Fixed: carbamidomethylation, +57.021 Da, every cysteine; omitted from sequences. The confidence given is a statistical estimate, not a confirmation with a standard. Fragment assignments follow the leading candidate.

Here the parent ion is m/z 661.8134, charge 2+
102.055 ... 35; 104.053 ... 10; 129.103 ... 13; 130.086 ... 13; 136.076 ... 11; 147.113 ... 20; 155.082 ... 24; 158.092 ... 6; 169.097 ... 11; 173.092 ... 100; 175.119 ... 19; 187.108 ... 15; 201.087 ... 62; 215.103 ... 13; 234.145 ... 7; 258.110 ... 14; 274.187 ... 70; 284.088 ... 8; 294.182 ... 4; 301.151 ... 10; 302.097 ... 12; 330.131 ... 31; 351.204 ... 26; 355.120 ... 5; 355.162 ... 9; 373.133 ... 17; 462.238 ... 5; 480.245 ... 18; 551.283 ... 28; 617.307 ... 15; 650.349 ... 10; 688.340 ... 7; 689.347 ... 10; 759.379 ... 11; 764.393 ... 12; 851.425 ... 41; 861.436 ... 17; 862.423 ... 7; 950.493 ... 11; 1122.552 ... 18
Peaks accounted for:
173.092  a2
201.087  b2
851.425  y8
102.055  immonium E
551.283  y5
351.204  y3
147.113  y1
480.245  y4
1122.552  y11
373.133  b4
187.108  int. VS
258.110  b3
130.086  y1-NH3
129.103  y1-H2O
215.103  int. DV
764.393  y7
302.097  int. EGD
169.097  int. VS-H2O
950.493  y9
650.349  y6
301.151  int. VSN
284.088  int. EGD-H2O
462.238  y4-H2O
294.182  y2
Best match: AEGDVSNVAEGFK
Match confidence: secure, 99%
Modified residues: none
Molecular formula: C56H87N15O22
Calculated mass: 1321.6150 Da
Error: -2.1 ppm
Protein match: Ataxin-10 (ATXN10, A0ABI7Y334)
Order not fixed by the main ion series: A1-E2

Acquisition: This one is from Felis catus. Digestion: trypsin. Fragmentation: HCD; instrument: Q Exactive HF.